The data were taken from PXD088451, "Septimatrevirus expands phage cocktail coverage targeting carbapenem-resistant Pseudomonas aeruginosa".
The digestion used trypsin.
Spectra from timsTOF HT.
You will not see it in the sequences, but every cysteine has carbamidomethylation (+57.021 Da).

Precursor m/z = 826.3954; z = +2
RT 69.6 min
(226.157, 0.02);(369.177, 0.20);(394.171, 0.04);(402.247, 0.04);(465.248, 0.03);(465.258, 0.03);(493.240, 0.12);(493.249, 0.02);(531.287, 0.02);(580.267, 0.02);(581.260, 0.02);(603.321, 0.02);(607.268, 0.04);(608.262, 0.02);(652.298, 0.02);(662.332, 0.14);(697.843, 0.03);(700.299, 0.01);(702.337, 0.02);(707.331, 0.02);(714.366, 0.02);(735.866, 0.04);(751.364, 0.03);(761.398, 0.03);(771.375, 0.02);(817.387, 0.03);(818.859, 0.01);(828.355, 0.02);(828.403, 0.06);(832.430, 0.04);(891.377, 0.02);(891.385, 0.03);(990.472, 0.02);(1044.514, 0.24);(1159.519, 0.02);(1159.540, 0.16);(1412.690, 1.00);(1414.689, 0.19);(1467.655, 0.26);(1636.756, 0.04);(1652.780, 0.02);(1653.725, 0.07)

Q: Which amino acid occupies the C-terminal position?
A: Arginine (R).

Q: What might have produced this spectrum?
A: (pyro)-QQPGVDPDAVMEGVAR, secure, 99%

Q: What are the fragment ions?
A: y4 402.247; y5 +E 531.287; y6 +M 662.332; y7 +V 761.398; y8 +A 832.430; y10 +PD 1044.514; y11 +D 1159.540; y11++ 580.267; y14 +PGV 1412.690; b4 394.171; b5 +V 493.240; b6 +D 608.262; b9 +PDA 891.385; y14-H2O++ 697.843; a5 465.248; parent-H2O++ 817.387; internal PGVD 369.177; internal PGVDPD 581.260

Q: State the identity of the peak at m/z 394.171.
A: m/z 394.171 represents b4, namely the first 4 residues (QQPG), charge 1+.

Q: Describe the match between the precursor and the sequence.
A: +5.5 ppm, based on a calculated m/z of 826.3909.

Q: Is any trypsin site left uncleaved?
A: There are none.